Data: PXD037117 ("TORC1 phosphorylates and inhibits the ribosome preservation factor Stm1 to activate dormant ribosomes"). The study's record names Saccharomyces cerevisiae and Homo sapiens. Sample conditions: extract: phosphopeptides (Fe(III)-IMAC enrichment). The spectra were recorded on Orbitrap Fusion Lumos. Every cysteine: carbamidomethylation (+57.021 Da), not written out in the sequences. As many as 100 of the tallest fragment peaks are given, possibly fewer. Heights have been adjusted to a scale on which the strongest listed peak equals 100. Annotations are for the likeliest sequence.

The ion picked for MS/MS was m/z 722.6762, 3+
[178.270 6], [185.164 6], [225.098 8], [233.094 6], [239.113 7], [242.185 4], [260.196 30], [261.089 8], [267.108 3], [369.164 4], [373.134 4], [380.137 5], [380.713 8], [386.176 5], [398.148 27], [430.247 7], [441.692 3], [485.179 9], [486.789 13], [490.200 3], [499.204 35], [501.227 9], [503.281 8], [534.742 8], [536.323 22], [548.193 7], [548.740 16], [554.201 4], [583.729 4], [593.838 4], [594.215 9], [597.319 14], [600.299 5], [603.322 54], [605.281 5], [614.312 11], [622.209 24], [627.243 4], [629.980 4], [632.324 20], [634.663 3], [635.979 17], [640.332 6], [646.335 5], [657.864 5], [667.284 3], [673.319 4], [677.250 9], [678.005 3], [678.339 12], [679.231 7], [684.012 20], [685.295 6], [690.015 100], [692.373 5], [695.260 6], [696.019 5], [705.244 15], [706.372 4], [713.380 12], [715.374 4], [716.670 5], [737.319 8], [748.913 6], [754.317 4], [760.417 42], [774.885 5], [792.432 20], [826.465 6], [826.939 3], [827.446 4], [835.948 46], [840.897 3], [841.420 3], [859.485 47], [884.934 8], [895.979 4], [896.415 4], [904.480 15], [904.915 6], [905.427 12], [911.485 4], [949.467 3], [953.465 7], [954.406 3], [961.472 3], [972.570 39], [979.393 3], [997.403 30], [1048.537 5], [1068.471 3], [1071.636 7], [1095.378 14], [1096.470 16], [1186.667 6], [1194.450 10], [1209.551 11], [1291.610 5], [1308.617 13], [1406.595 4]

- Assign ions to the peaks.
  y2	260.196
y4	503.281
y5	632.324
y6	760.417
y6^2+	380.713
y7	859.485
y7^2+	430.247
y8	972.570
y8^2+	486.789
y9	1071.636
y9^2+	536.323
y10	1186.667
y10^2+	593.838
y11^2+	657.864
y14^2+	841.420
y15^2+	884.934
y16^2+	953.465
y16^3+	635.979
b2	261.089
b3	398.148
b4	485.179
b6	685.295
b9	1095.378
b9^2+	548.193
b10	1194.450
b12	1406.595
y2-H2O	242.185
y5-H2O	614.312
y12-H3PO4^2+	692.373
y13-H3PO4^2+	748.913
y14-H3PO4^2+	792.432
y15-H3PO4^2+	835.948
y16-H3PO4^2+	904.480
b3-H2O	380.137
b5-H2O	554.201
b6-H2O	667.284
b7-H3PO4	754.317
b8-H3PO4^2+	441.692
b9-H3PO4	997.403
b9-H3PO4^2+	499.204
b10-H3PO4	1096.470
b10-H3PO4^2+	548.740
b11-H3PO4	1209.551
b11-H3PO4^2+	605.281
b12-H3PO4	1308.617
b17-H3PO4^2+	961.472
a2	233.094
p-H3PO4^3+	690.015
p-H2O^3+	716.670
int. HS	225.098
int. EH-CO	239.113
int. EH	267.108
int. ENE	373.134
int. KENE	501.227

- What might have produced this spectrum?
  {"MEHSSLS[Phospho]QDVLVKENEIK": "very high"}